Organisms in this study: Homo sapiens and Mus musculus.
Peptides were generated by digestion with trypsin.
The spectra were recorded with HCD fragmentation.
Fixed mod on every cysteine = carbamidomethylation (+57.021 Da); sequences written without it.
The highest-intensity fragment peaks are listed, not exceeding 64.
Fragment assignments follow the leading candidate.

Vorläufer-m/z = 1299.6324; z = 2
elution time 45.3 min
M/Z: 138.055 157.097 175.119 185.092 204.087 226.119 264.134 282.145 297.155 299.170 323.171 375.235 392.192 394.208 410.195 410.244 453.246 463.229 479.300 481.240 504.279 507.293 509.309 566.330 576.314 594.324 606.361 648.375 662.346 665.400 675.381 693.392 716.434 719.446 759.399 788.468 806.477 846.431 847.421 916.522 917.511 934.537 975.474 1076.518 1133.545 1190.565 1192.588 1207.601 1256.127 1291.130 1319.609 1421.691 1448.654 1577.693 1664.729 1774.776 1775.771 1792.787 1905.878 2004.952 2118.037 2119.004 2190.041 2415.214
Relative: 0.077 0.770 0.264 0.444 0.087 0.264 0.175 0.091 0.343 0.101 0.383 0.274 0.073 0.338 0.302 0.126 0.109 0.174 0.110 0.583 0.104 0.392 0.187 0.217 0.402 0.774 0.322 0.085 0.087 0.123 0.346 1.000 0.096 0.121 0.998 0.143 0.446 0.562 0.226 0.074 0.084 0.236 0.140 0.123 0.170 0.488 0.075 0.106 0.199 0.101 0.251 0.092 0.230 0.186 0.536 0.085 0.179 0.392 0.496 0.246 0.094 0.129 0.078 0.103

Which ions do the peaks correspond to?
y1 +R 175.12, y3 +SL 375.24, y4 +E 504.28, y6 +GT 662.35, y7 +P 759.40, y8 +S 846.43, y9 +E 975.47, y10 +T 1076.52, y11 +G 1133.55, y12 +G 1190.57, y13 +E 1319.61, y14 +E 1448.65, y15 +E 1577.69, y16 +S 1664.73, y17 +Q 1792.79, y18 +L 1905.88, y19 +V 2004.95, y20 +L 2118.04, y24(2+) 1256.13, b2 +SP 185.09, b3 +P 282.15, b5 +QA 481.24, b6 +L 594.32, b7 +V 693.39, b8 +L 806.48, b9 +Q 934.54, y17-H2O 1774.78, y17-NH3 1775.77, b3-H2O 264.13, b4-H2O 392.19, b5-H2O 463.23, b6-H2O 576.31, b7-H2O 675.38, b8-H2O 788.47, b9-H2O 916.52, b9-NH3 917.51, a2 157.10, a5 453.25, a6 566.33, a7 665.40, PQ internal 226.12, PQA internal 297.16, PPQ internal 323.17, PPQA internal 394.21, PPQAL internal 507.29, PQALV internal 509.31, PPQALV internal 606.36

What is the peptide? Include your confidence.
SPPQALVLQSEEEGGTESPGTESLR (99%)

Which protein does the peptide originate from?
Transmembrane protein 79 (Tmem79, Q9D709, Mus musculus), residues 21 to 45.

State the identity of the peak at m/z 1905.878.
For m/z 1905.878, the assignment is y18: the last 18 residues (LQSEEEGGTESPGTESLR), charge 1+.